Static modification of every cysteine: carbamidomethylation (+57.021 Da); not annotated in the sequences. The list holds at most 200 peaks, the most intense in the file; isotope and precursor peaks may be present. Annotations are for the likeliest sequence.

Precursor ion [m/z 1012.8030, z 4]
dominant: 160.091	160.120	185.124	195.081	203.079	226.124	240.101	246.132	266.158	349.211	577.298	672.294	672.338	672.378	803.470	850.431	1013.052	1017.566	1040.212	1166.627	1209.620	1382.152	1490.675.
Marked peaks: 577.298 [y5], 803.470 [y7 +LL], 1017.566 [y9 +VD], 1166.627 [y22^2+], 850.431 [b15-17^2+]
Assignment: QKKPIHAEPPSFVEQSTSAEVLETGIKVVDLLAPYAR 60%

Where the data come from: Sample details: organism: Schwanniomyces etchellsii; strain: CECT 11406; material: yeast cells. Digestion of the proteins employed trypsin. For these measurements the instrument was TripleTOF 6600+.